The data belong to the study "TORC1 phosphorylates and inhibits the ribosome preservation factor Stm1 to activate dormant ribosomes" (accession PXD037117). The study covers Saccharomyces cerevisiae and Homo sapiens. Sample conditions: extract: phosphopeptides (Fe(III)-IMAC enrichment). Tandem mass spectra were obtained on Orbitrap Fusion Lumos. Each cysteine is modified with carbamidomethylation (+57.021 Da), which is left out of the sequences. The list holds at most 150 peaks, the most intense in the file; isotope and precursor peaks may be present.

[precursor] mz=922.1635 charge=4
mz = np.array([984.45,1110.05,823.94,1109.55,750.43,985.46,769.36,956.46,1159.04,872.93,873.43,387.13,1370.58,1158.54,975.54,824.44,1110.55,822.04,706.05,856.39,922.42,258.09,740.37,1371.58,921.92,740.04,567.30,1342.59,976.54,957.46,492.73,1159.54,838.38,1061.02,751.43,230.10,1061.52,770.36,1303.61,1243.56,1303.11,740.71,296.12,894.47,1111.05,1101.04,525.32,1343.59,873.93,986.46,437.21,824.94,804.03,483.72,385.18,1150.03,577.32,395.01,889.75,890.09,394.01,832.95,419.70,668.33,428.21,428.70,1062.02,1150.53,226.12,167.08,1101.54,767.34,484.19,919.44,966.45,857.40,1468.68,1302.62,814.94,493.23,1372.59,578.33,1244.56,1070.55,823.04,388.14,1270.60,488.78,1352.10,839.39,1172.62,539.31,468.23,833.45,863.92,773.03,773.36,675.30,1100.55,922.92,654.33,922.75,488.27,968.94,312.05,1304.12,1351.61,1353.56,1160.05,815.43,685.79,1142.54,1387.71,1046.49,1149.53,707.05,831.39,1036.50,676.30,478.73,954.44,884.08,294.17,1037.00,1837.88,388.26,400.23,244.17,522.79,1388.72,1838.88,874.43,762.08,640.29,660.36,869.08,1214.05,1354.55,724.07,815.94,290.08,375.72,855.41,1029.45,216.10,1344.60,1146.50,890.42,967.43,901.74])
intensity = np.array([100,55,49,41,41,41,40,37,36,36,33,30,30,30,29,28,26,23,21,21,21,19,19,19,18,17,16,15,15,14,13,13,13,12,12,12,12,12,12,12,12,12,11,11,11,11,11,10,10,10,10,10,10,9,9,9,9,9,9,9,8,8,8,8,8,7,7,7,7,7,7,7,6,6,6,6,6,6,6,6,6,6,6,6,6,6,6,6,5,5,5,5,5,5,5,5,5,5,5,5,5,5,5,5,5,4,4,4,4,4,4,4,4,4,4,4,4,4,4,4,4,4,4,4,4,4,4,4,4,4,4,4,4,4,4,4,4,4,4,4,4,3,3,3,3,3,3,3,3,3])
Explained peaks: 388.26 [y3 +QLK], 525.32 [y4 +H], 750.43 [y6 +PQ], 375.72 [y6 2+], 975.54 [y8 +PQ], 488.27 [y8 2+], 1142.54 [y9 +S(+79.97)], 1270.60 [y11 +GA], 1158.54 [y21 2+], 1351.61 [y24 2+ +PCE], 294.17 [b2 +RH], 468.23 [b4 +SS], 567.30 [b5 +V], 654.33 [b6 +S], 769.36 [b7 +D], 385.18 [b7 2+], 856.39 [b8 +S], 428.70 [b8 2+], 984.45 [b9 +Q], 492.73 [b9 2+], 1370.58 [b12 +PCE], 685.79 [b12 2+], 522.79 [y9-H3PO4 2+], 1172.62 [y11-H3PO4], 1387.71 [y13-H3PO4], 1468.68 [y13-NH3], 1837.88 [y17-H3PO4], 919.44 [y17-H3PO4 2+], 1061.02 [y20-H3PO4 2+], 1109.55 [y21-H3PO4 2+], 1149.53 [y21-H2O 2+], 1150.03 [y21-NH3 2+], 1302.62 [y24-H3PO4 2+], 1342.59 [y24-H2O 2+], 838.38 [b8-H2O], 419.70 [b8-H2O 2+], 966.45 [b9-H2O], 967.43 [b9-NH3], 483.72 [b9-H2O 2+], 1353.56 [b12-NH3], 539.31 [a5], 956.46 [a9], 216.10 [int(SQ)], 226.12 [int(QP)], 230.10 [int(PC-CO)], 258.09 [int(PC)], 290.08 [int(CE)], 387.13 [int(PCE)], 484.19 [int(PCEP)], 388.14 [int(PCE) M+1], 488.78 [y8 2+ M+1], 493.23 [b9 2+ M+1], 751.43 [y6 M+1], 770.36 [b7 M+1], 839.39 [b8-H2O M+1], 857.40 [b8 M+1], 957.46 [a9 M+1], 976.54 [y8 M+1], 985.46 [b9 M+1], 986.46 [b9 M+2], 1061.52 [y20-H3PO4 2+ M+1], 1062.02 [y20-H3PO4 2+ M+2], 1110.05 [y21-H3PO4 2+ M+1], 1110.55 [y21-H3PO4 2+ M+2], 1111.05 [y21-H3PO4 2+ M+3], 1150.53 [y21-NH3 2+ M+1], 1159.04 [y21 2+ M+1], 1159.54 [y21 2+ M+2], 1160.05 [y21 2+ M+3], 1303.11 [y24-H3PO4 2+ M+1], 1303.61 [y24-H3PO4 2+ M+2], 1304.12 [y24-H3PO4 2+ M+3], 1352.10 [y24 2+ M+1], 1354.55 [b12-NH3 M+1], 1371.58 [b12 M+1], 1372.59 [b12 M+2], 1388.72 [y13-H3PO4 M+1], 1838.88 [y17-H3PO4 M+1]
Rank 1: RHSSVSDSQPCEPPSVGTEYSQGAS(+79.97)PQPQHQLK
Probability correct: 99%
Precursor mass error: -0.4 ppm; Cleavages seen: 14 of 32; Observed mass: 3684.625 Da